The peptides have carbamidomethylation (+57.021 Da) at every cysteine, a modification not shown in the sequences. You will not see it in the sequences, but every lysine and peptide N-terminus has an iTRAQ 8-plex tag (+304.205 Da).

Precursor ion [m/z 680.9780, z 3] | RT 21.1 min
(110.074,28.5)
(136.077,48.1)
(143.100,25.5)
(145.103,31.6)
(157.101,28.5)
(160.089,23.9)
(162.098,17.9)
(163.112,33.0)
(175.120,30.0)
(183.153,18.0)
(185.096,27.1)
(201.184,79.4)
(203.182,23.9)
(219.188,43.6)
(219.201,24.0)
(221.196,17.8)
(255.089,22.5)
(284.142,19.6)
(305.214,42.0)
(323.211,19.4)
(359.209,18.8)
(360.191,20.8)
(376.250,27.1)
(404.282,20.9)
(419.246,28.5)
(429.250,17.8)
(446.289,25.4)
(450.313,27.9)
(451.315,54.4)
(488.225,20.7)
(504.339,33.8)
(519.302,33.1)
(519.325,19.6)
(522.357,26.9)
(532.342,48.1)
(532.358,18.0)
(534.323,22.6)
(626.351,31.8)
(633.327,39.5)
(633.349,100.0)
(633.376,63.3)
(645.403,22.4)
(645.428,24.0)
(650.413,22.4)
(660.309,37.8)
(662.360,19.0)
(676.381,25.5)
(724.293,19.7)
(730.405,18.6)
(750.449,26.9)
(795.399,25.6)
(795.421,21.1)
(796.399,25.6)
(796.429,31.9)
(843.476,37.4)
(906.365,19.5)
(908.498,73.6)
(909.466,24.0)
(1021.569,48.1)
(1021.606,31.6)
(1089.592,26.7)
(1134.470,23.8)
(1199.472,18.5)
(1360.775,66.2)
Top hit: VDNPIVEMDGDEM(ox)TR (highly likely)
Modified residues: oxidation on M13 | Elemental formula: C76[13C]7H137N22[15N]O32S2 | Precursor mass error: -15.9 ppm | Matched intensity: 15% | Backbone bonds with an ion: 6 of 14 | Precursor neutral mass: 2039.912 Da
Fragment assignments:
| m/z | ion |
|---|---|
| 175.12 | y_1 |
| 305.21 | intact tag |
| 404.28 | b_1 |
| 519.30 | b_2 |
| 633.35 | b_3 |
| 724.29 | y_6 |
| 730.41 | b_4 |
| 906.37 | y_8-CH4SO |
| 1134.47 | y_10-CH4SO |

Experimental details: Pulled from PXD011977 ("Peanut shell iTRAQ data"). Origin (species): Arachis hypogaea. Experimental condition: run type: fraction series; material: shell; extract: high-pH reversed-phase peptide fraction; itraq channels: mixed treatment conditions. Enzyme used for proteolysis: trypsin. Tandem mass spectra were obtained on TripleTOF 5600.